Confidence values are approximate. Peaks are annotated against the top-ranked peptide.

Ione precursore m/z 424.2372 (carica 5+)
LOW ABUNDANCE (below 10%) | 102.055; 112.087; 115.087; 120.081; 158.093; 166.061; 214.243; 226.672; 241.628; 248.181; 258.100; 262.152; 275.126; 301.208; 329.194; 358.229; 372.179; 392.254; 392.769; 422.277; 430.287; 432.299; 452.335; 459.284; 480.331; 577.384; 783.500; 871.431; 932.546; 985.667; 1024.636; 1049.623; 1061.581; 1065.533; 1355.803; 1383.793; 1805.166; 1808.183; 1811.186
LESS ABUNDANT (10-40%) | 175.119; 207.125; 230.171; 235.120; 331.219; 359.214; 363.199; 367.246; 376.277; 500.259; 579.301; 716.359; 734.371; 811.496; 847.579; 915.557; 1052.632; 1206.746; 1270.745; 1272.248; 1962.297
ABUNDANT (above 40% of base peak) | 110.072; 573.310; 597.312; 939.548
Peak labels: 102.055: imm(E), 110.072: imm(H), 112.087: imm(R-NH3), 158.093: y1-NH3+, 175.119: y1+, 207.125: internal PH-CO, 230.171: whole tag, 235.120: internal PH, 241.628: y4-H2O++, 262.152: y2+, 275.126: internal HH, 331.219: a1+, 359.214: b1+, 363.199: y3+, 367.246: internal PLR, 372.179: internal PHH, 430.287: a2+, 480.331: internal PLRI, 500.259: y4+, 573.310: b3+, 577.384: internal PLRIP, 579.301: y5-H2O+, 597.312: y5+, 716.359: y6-H2O+, 734.371: y6+, 871.431: y7+, 939.548: b6+, 1024.636: a7+, 1052.632: b7+, 1065.533: y9+, 1355.803: a10+, 1383.793: b10+
Proposed sequence: [TMT6plex]-EVDPLRIPPHHPHTSR
Assignment confidence: very high
Mods: a TMT 6/10/11-plex tag on the N-terminus; Elemental formula: C91[13C]4H150N29[15N]O25; Precursor mass error: +0.2 ppm; Bond coverage: 11 of 15; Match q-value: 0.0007; Protein match: Proteasome inhibitor PI31 subunit (PSMF1, Q92530); Position in protein: 165-180; Organism: Homo sapiens

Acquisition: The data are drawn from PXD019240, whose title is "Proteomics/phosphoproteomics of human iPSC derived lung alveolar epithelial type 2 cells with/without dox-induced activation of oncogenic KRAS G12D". Organism(s): Homo sapiens. The protease here was trypsin. Source instrument: Q Exactive HF-X. Fragments with a clear isotope pattern were recalculated as singly charged ions.